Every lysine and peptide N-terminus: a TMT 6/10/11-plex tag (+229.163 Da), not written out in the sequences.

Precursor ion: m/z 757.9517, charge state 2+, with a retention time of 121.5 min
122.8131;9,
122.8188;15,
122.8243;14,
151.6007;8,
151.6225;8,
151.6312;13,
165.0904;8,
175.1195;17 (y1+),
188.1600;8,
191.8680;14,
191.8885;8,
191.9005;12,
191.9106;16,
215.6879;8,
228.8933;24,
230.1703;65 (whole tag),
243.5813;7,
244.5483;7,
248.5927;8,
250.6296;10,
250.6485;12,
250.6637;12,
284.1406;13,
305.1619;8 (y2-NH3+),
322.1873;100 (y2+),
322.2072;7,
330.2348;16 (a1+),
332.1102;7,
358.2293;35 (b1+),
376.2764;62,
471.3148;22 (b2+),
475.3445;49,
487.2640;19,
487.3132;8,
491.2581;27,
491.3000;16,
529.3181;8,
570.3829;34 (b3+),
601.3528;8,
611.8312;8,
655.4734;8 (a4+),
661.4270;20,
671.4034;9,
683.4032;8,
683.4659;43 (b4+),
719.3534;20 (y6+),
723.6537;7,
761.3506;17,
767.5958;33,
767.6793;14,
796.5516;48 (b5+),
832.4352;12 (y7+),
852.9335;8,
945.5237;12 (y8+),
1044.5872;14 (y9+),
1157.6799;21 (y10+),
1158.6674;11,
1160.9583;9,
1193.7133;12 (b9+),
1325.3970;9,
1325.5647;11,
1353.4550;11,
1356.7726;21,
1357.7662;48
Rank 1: QIVLLPQGDFR
ID confidence: confident, 99%
Mods: only the fixed ones
Theoretical neutral mass: 1513.8820 Da
Precursor mass error: +4.5 ppm
Matched intensity: 41%
Bond coverage: 7 of 10
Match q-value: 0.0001
Measured neutral mass: 1513.889 Da
Order not fixed by the main ion series: P6-D9

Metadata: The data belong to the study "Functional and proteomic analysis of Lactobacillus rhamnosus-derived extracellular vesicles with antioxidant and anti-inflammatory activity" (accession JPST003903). The sample analysed here came from Lacticaseibacillus rhamnosus. Recorded for this sample: strain: BS-Pro-8 (KCTC 15876BP); material: bacterial vesicles (extracellular vesicles and cell-derived vesicles, pooled); method: TMT 6-plex, nano-LC C18, Orbitrap Exploris 480; tmt channels: extracellular vesicles and cell-derived vesicles. Digested with trypsin. Fragmentation was done with HCD.